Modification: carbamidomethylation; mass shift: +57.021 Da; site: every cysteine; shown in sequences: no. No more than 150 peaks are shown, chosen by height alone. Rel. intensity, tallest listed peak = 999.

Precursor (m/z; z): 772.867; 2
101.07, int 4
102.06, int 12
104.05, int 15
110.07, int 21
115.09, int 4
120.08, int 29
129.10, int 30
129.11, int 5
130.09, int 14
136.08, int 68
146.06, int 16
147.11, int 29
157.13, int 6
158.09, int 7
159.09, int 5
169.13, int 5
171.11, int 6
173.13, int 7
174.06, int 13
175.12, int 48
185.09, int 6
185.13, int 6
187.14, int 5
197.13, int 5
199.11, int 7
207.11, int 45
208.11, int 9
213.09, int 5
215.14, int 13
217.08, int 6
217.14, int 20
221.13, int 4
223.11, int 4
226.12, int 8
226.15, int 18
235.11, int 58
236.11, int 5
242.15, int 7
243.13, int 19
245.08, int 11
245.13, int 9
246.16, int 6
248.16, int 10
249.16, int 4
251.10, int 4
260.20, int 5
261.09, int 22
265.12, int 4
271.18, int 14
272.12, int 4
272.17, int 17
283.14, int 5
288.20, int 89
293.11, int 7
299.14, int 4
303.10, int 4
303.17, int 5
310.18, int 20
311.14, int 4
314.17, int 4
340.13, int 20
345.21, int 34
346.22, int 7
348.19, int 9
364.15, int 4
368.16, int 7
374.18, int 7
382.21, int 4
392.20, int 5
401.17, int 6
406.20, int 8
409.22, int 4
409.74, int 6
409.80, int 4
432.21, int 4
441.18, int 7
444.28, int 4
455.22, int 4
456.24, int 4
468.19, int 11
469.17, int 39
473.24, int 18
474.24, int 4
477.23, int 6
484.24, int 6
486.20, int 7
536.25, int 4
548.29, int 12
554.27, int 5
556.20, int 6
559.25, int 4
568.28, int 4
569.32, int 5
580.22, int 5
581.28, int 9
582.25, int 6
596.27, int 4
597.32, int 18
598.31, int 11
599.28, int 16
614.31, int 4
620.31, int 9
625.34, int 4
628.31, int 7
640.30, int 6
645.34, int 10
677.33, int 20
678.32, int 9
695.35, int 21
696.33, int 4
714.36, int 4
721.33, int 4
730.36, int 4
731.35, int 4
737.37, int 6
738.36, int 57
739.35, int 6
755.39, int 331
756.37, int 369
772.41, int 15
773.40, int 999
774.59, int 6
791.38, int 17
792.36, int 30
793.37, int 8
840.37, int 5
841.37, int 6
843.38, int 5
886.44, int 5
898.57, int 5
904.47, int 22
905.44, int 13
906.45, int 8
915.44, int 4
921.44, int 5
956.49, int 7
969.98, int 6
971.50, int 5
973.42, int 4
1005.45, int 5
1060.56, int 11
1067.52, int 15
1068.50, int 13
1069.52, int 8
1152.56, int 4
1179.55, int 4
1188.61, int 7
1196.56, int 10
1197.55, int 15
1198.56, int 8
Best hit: YAIEYLN[Deamidated]GFYYK - high, 98%
Mods: deamidation on N7 | Molecular formula: C77H101N13O21 | From protein: RRM domain-containing protein (DPMN_147545, A0A9D4IZE8) | Protein positions: 345-356 | Residues whose order the peaks leave open: Y1-A2
Matched peaks:
- y1, 147.11
- y2, 310.18
- y3, 473.24
- y4, 620.31
- y5, 677.33
- y6, 792.36
- y7, 905.44
- y8, 1068.50
- y9, 1197.55
- y9(2+), 599.28
- b2, 235.11
- b3, 348.19
- b4, 477.23
- b5, 640.30
- y1-18, 129.10
- y1-17, 130.09
- y9-18, 1179.55
- a2, 207.11
- immonium E, 102.06
- immonium F, 120.08
- immonium Y, 136.08
- b2 13C, 236.11
- y3 13C, 474.24
- y6 13C, 793.37
- y9 13C, 1198.56

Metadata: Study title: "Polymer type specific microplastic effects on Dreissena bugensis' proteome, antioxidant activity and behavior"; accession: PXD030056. The sample derives from Dreissena rostriformis bugensis. The sample: material: digestive gland. Proteolysis was carried out with trypsin. The instrument in this experiment was Q Exactive HF-X.